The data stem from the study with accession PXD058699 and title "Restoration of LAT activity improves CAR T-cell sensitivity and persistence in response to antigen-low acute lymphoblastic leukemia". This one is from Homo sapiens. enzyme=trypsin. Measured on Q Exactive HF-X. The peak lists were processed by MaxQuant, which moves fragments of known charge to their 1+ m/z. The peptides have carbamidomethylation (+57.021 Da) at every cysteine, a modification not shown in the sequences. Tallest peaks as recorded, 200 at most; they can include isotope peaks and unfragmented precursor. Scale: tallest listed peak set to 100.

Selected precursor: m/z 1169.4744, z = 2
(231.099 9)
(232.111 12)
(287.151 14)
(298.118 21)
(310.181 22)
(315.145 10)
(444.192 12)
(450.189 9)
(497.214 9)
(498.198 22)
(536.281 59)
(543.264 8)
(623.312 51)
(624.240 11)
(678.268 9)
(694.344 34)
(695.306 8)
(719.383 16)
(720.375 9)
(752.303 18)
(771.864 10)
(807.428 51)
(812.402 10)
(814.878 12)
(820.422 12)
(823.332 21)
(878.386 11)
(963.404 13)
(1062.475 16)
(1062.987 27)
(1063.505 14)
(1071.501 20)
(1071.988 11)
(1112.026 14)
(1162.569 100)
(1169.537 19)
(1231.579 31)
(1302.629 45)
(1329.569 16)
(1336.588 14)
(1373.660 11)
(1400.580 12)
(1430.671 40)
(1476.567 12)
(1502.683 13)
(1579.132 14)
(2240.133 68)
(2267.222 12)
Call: QWEAGS(+79.97)AGAAS(+79.97)PEELASPEER(+6.02) [secure, 99%]
PTMs: phosphorylation on S6, phosphorylation on S11 and a heavy SILAC label on R21; Precursor error: +2.0 ppm; Explained intensity: 57%; Bonds covered: 10 of 20; Protein match: Kelch repeat and BTB domain-containing protein 11 (KBTBD11, O94819); Species: Homo sapiens; Neutral mass: 2336.934 Da; Stretches of unproven order: Q1-W2, A4-A9, P12-E14, P18-E19, E20-R21
Fragment matches: y10 1162.569, y4 536.281, y5 623.312, y7 807.428, y12-98 1302.629, y14-98 1430.671, y6 694.344, y11-98 1231.579, y2 310.181, b4-17 498.198, b2-17 298.118, y11 1329.569, a2 287.151, y19-98^2 963.404, y12 1400.580, b3 444.192, y13-98 1373.660, b2 315.145, b4-18 497.214